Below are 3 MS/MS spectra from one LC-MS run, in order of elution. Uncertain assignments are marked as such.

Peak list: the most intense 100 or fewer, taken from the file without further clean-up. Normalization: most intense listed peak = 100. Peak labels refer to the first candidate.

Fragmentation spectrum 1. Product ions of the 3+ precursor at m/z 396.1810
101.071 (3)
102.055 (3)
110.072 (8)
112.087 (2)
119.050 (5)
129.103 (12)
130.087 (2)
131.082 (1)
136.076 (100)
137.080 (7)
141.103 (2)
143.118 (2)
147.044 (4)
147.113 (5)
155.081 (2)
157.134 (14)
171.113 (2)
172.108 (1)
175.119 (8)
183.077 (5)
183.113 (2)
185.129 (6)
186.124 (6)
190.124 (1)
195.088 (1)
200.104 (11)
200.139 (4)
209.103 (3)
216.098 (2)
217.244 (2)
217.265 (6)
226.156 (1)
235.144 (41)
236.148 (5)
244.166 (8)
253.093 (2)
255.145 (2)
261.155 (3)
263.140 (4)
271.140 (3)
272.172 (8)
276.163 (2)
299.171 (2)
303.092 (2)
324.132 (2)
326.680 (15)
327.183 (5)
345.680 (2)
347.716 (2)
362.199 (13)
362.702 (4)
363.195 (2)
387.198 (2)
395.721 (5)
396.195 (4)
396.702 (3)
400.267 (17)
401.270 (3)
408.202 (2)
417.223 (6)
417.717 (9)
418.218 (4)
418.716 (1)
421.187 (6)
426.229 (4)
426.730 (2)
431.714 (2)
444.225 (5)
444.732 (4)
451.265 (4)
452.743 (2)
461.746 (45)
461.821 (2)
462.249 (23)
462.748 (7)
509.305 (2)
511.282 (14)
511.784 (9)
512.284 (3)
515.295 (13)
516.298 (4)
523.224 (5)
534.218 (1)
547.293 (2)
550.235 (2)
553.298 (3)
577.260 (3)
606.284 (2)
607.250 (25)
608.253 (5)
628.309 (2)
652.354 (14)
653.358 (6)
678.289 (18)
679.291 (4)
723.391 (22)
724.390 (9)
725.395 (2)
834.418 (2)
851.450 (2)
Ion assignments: y1 +K at 147.113, y6 at 628.309, y1-H2O at 129.103, y1-NH3 at 130.087, a2 at 200.139, imm(H) at 110.072
First choice: NLNGC[Carbamidomethyl]DTGHAK
Certainty: high
Theoretical neutral mass: 1185.5197 Da; Intensity explained: 5%; Protein match: ADP-ribose glycohydrolase MACROD2 (MACROD2, A1Z1Q3); Measured neutral mass: 1185.521 Da
Further peaks fit a co-eluting peptide: YVAQAHDKPR, charge 3, m/z 395.54; its peaks: y1 at 175.119, b2 at 263.140, y2 at 272.172, y3 at 400.267, y4 at 515.295, y5 at 652.354, y6 at 723.391, y7 at 851.450

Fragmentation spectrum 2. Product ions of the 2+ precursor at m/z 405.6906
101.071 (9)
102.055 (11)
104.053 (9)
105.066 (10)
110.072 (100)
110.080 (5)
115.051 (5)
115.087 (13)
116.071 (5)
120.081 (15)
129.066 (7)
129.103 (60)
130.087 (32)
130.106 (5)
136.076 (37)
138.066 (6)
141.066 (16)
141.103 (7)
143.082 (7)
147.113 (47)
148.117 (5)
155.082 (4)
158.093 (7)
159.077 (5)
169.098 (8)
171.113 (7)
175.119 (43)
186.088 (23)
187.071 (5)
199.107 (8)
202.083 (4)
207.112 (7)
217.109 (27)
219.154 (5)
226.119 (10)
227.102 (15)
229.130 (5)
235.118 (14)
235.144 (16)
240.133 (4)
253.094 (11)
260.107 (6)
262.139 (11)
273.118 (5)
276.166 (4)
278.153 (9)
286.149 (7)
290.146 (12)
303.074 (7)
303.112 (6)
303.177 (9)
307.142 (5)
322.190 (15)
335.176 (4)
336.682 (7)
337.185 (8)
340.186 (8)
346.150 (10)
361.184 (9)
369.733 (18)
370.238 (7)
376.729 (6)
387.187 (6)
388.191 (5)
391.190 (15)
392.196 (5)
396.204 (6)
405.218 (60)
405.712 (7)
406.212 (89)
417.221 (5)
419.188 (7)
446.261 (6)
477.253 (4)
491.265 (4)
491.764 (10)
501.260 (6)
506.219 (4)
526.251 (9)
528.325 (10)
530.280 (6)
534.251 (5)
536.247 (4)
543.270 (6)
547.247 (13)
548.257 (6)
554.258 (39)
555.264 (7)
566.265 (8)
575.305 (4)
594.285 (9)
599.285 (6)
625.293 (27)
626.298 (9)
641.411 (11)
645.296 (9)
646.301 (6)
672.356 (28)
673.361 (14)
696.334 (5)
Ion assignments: y1 +R at 175.119, y2 +D at 290.146, y3 +T at 391.190, y4 +Y at 554.258, y5 +A at 625.293, y6 +A at 696.334, b2 +GG at 115.051, b3 +A at 186.088, y2-NH3 at 273.118, y4-H2O at 536.247, a3 at 158.093, imm(Y) at 136.076, y3 isotope at 392.196, y4 isotope at 555.264, y5 isotope at 626.298
First choice: GGAAYTDR
Certainty: very high
Theoretical neutral mass: 809.3668 Da; Intensity explained: 19%; Protein match: cGMP-dependent 3',5'-cyclic phosphodiesterase (PDE2A, O00408); Measured neutral mass: 809.367 Da

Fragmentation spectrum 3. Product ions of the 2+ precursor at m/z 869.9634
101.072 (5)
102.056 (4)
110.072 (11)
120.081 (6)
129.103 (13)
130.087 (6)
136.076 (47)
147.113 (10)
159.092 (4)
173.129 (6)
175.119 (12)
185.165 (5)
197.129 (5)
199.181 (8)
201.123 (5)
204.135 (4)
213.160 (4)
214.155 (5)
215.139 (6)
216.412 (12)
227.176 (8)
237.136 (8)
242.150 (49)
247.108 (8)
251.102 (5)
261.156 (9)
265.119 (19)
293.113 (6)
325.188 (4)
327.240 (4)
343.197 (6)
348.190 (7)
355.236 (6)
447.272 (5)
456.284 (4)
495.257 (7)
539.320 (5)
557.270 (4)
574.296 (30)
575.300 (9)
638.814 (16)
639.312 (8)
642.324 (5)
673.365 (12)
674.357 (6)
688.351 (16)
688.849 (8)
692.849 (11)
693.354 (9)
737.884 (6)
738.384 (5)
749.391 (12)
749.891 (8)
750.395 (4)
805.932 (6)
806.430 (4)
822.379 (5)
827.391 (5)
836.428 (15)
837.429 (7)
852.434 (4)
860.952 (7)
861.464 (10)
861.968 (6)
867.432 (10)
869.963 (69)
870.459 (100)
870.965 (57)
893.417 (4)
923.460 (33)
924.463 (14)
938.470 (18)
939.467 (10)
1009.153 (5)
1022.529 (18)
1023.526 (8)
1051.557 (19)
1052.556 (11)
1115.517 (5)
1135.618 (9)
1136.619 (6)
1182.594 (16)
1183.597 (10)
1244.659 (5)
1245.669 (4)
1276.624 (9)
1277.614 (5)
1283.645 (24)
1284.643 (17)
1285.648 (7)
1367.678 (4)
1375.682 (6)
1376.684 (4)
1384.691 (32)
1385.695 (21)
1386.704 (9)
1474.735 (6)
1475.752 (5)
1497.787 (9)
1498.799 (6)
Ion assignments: y1 +K at 147.113, y2 +N at 261.156, y12 at 1384.691, y12++ at 692.849, y13 +L at 1497.787, y13++ at 749.391, y14++ +L at 805.932, b2 +QL at 242.150, b3 +L at 355.236, y1-H2O at 129.103, y1-NH3 at 130.087, y12-NH3 at 1367.678, a1 at 101.072, a2 at 214.155, a3 at 327.240, precursor-H2O++ at 860.952, precursor-NH3++ at 861.464, precursor++ at 869.963, imm(E) at 102.056, imm(F) at 120.081, imm(Y) at 136.076, y12++ isotope at 693.354, y13++ isotope at 749.891, y13++ 2nd isotope at 750.395, y14++ isotope at 806.430, precursor-NH3++ isotope at 861.968, precursor++ isotope at 870.459, precursor++ 2nd isotope at 870.965, y12 isotope at 1385.695, y12 2nd isotope at 1386.704, y13 isotope at 1498.799
First choice: QLLEVVLAFGNYMNK
Certainty: moderate
Measured neutral mass: 1737.912 Da

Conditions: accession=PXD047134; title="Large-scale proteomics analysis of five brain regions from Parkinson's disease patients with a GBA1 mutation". Sample species: Homo sapiens. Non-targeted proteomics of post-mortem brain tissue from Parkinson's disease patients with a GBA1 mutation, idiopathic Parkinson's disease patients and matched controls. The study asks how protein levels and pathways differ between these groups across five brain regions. Experimental condition: material: brain tissue; clinical group: idiopathic Parkinson's disease. Protease for the digest: trypsin. MS instrument: Q Exactive HF | fragmentation: HCD.